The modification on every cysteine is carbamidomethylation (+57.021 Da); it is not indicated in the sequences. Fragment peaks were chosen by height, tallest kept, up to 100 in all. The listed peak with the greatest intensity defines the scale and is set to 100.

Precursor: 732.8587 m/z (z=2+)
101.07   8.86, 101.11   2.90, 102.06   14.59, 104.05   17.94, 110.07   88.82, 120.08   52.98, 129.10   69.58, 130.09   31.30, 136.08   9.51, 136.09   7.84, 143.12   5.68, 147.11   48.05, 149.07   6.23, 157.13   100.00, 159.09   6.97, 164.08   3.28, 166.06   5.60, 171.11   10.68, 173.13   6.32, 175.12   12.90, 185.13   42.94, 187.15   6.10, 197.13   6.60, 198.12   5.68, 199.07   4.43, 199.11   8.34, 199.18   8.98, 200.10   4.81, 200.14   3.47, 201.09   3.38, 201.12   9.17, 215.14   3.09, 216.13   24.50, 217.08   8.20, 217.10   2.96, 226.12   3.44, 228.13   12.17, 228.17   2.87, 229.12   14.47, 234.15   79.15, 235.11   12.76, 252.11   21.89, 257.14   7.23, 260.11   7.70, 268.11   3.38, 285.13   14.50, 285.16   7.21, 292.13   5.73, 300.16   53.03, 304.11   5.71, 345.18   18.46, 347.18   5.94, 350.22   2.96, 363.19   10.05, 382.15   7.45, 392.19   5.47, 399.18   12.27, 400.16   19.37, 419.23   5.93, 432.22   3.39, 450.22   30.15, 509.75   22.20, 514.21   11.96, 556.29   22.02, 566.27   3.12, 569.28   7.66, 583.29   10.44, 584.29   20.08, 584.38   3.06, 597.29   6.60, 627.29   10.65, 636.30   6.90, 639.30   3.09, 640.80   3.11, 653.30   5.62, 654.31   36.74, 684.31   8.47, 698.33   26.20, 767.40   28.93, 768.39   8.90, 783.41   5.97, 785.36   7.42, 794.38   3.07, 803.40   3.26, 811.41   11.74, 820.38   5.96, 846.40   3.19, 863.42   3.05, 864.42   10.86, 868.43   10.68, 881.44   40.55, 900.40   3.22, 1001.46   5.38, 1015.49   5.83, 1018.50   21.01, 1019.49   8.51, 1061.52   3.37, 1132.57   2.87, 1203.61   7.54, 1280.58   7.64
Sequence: AIDFHNLGFSESK
How sure: 99%
Also possible: -
Mods: none; Chemical formula: C66H97N17O21; Monoisotopic mass: 1463.7045 Da; Precursor mass error: -1.1 ppm; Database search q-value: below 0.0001; Protein: Multifunctional protein pyr-3 (pyr-3, Q7S8A6); Taxon: Neurospora crassa; Observed mass: 1463.703 Da; Order not shown by the fragments: A1-I2
Fragment matches: [(147.11, "y1"), (234.15, "y2"), (363.19, "y3"), (450.22, "y4"), (597.29, "y5"), (654.31, "y6"), (767.40, "y7"), (881.44, "y8"), (1018.50, "y9"), (509.75, "y9 2+"), (583.29, "y10 2+"), (1280.58, "y11"), (640.80, "y11 2+"), (185.13, "b2"), (300.16, "b3"), (584.29, "b5"), (698.33, "b6"), (811.41, "b7"), (868.43, "b8"), (129.10, "y1-H2O"), (130.09, "y1-NH3"), (216.13, "y2-H2O"), (345.18, "y3-H2O"), (636.30, "y6-H2O"), (863.42, "y8-H2O"), (864.42, "y8-NH3"), (1001.46, "y9-NH3"), (566.27, "b5-H2O"), (794.38, "b7-NH3"), (157.13, "a2"), (556.29, "a5"), (783.41, "a7"), (143.12, "LG-CO internal"), (171.11, "LG internal"), (199.07, "SE-H2O internal"), (200.14, "NL-CO internal"), (201.12, "ID-CO internal"), (217.08, "SE internal"), (217.10, "FS-H2O internal"), (228.13, "NL internal"), (229.12, "ID internal"), (235.11, "FS internal"), (252.11, "HN internal"), (285.16, "NLG internal"), (292.13, "GFS internal"), (304.11, "SES internal"), (399.18, "FHN internal"), (400.16, "DFH internal"), (514.21, "DFHN internal"), (101.11, "Imm-K"), (102.06, "Imm-E"), (110.07, "Imm-H"), (120.08, "Imm-F")]

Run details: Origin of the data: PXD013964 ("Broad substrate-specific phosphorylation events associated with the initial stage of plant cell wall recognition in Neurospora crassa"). Source organism: Neurospora crassa. Digestion was done with trypsin. The instrument in this experiment was Q Exactive.